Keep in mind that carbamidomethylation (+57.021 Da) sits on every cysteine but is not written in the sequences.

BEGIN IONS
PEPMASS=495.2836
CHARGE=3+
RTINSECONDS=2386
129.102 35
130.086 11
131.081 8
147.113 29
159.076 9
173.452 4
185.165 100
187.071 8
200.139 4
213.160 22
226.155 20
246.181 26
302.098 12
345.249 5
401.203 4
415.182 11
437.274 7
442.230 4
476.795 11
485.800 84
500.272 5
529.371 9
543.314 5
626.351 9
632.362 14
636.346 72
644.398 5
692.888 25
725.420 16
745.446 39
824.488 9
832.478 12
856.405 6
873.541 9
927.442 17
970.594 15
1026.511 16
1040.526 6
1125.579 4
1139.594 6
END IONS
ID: VIGEDPKTDLAVVK
Posterior probability: 99%
PTMs: none
Elemental formula: C66H114N16O22
Precursor mass error: -0.3 ppm
Cleavages seen: 11 of 13
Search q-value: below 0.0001
Protein: Periplasmic serine endoprotease (SMUL_1965, A0AA86ALV4)
Location: 139-152
Observed mass: 1482.829 Da
Order not shown by the fragments: G3-E4, L10-A11
Fragment annotation: 147.11 is y1+; 246.18 is y2+; 345.25 is y3+; 529.37 is y5+; 644.40 is y6+; 745.45 is y7+; 873.54 is y8+; 437.27 is y8++; 970.59 is y9+; 485.80 is y9++; 543.31 is y10++; 636.35 is y12++; 692.89 is y13++; 213.16 is b2+; 1139.59 is b11+; 129.10 is y1-H2O+; 130.09 is y1-NH3+; 476.80 is y9-H2O++; 185.17 is a2+; 159.08 is internal-GE-CO; 187.07 is internal-GE; 226.16 is internal-PK; 302.10 is internal-GED; 401.20 is internal-TDLA; 415.18 is internal-IGED; 442.23 is internal-DPKT; 626.35 is internal-PKTDLA

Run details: Species in the dataset: Sulfurospirillum multivorans and Sulfurospirillum cavolei NBRC 109482. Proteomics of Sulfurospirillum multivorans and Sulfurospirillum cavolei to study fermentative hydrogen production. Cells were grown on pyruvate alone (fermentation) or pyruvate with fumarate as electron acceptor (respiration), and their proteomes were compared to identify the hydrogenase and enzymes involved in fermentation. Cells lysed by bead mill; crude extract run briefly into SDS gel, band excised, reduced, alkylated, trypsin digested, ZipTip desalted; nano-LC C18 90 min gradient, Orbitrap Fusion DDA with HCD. Conditions of this sample: material: cells; extract: crude extract, short SDS gel cleanup. The protease here was trypsin. Instrument: Orbitrap Fusion; fragmentation: HCD.